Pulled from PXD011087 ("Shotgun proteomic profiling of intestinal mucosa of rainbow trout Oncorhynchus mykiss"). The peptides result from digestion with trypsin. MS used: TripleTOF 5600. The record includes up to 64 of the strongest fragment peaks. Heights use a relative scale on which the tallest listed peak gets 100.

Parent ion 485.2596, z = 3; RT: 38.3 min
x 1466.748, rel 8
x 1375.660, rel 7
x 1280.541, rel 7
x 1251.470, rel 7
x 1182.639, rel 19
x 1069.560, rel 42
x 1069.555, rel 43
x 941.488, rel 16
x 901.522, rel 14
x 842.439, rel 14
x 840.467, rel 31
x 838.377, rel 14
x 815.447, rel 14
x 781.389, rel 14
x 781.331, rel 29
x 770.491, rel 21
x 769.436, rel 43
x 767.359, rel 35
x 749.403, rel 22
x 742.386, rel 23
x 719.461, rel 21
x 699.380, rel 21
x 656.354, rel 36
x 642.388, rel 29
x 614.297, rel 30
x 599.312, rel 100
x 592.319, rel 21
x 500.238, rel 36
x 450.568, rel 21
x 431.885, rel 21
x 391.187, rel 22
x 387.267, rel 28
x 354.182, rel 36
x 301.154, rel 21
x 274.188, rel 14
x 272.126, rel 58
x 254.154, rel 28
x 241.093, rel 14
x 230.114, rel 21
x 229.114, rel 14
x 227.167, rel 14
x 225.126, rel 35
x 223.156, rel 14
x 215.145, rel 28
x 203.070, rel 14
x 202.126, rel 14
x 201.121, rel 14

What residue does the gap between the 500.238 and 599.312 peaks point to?
The separation is 99.074, consistent with valine (V) at residue mass 99.068.

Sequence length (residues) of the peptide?
It has 15 residues.

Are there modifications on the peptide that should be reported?
Modifications to report: none.

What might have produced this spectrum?
AAELGATAAVVESHK 99%

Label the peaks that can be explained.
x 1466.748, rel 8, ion n/a
x 1375.660, rel 7, ion n/a
x 1280.541, rel 7, ion n/a
x 1251.470, rel 7, ion n/a
x 1182.639, rel 19, ion y12
x 1069.560, rel 42, ion y11
x 1069.555, rel 43, ion n/a
x 941.488, rel 16, ion y9
x 901.522, rel 14, ion n/a
x 842.439, rel 14, ion n/a
x 840.467, rel 31, ion y8
x 838.377, rel 14, ion n/a
x 815.447, rel 14, ion n/a
x 781.389, rel 14, ion n/a
x 781.331, rel 29, ion n/a
x 770.491, rel 21, ion n/a
x 769.436, rel 43, ion n/a
x 767.359, rel 35, ion n/a
x 749.403, rel 22, ion n/a
x 742.386, rel 23, ion n/a
x 719.461, rel 21, ion n/a
x 699.380, rel 21, ion n/a
x 656.354, rel 36, ion y13²⁺
x 642.388, rel 29, ion n/a
x 614.297, rel 30, ion n/a
x 599.312, rel 100, ion y5
x 592.319, rel 21, ion n/a
x 500.238, rel 36, ion y4
x 450.568, rel 21, ion n/a
x 431.885, rel 21, ion n/a
x 391.187, rel 22, ion n/a
x 387.267, rel 28, ion n/a
x 354.182, rel 36, ion y3-NH3
x 301.154, rel 21, ion n/a
x 274.188, rel 14, ion n/a
x 272.126, rel 58, ion b3
x 254.154, rel 28, ion n/a
x 241.093, rel 14, ion n/a
x 230.114, rel 21, ion int GAT
x 229.114, rel 14, ion n/a
x 227.167, rel 14, ion n/a
x 225.126, rel 35, ion n/a
x 223.156, rel 14, ion n/a
x 215.145, rel 28, ion n/a
x 203.070, rel 14, ion n/a
x 202.126, rel 14, ion n/a
x 201.121, rel 14, ion n/a

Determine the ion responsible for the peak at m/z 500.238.
The ion y4 gives the peak at m/z 500.238; it corresponds to the last 4 residues (ESHK), charge 1+.

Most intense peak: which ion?
Identity of m/z 599.312: y5 - the last 5 residues (VESHK), charge 1+.

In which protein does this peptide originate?
Glutathione reductase, mitochondrial (gsr, A0A8C7T626), residues 87 to 101 (shared; other genes: 2).